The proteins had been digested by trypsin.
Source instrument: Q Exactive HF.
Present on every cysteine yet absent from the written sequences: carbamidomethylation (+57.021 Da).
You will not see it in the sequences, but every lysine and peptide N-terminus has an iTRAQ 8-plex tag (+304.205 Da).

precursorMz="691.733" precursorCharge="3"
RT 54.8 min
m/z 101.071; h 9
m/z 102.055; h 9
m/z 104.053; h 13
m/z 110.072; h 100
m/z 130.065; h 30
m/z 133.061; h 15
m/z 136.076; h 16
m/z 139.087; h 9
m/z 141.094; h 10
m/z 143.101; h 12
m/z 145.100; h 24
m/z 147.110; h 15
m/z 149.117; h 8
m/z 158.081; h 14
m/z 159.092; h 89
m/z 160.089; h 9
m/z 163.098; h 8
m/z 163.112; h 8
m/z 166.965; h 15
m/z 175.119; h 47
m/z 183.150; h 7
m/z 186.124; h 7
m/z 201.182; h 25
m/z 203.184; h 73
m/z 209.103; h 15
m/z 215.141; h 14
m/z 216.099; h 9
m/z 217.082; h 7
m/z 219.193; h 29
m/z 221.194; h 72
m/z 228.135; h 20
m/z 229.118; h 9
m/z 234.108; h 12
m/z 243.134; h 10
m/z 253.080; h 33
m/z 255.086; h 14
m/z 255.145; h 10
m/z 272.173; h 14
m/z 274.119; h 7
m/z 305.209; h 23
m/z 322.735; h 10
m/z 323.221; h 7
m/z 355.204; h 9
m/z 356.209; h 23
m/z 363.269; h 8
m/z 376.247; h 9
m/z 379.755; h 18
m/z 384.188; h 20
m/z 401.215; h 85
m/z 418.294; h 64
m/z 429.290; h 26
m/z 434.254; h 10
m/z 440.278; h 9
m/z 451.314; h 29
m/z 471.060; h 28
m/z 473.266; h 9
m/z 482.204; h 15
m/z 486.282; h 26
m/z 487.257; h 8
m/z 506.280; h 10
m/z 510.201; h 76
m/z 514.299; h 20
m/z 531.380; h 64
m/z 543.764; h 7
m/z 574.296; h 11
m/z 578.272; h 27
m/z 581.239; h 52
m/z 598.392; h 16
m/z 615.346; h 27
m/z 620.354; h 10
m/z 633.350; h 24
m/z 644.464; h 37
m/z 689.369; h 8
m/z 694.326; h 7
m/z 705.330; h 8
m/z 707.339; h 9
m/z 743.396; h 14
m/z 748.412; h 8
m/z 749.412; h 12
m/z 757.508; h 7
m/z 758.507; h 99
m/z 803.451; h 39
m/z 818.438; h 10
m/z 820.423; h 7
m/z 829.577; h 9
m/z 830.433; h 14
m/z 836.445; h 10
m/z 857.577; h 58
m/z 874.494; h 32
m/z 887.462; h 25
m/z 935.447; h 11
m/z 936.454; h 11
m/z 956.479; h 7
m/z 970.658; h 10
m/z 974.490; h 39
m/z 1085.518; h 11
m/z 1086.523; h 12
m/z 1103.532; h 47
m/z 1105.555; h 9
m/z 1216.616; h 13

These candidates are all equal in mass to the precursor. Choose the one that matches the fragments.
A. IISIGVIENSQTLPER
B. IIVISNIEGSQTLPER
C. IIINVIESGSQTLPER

It's C: IIINVIESGSQTLPER.

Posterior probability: 0.99
Fragment annotation: b4 = 758.507, y3 = 401.215, b2 = 531.380, b1 = 418.294, b5 = 857.577, y1 = 175.119, y10 = 1103.532, y9 = 974.490, b3 = 644.464, y5 = 615.346, y8 = 887.462, y3-NH3 = 384.188, y4 = 514.299, y7 = 830.433, y11 = 1216.616, y10-H2O isotope = 1086.523, y10-H2O = 1085.518, b6 = 970.658, immonium E = 102.055, a5 = 829.577, immonium Q = 101.071, y9-H2O = 956.479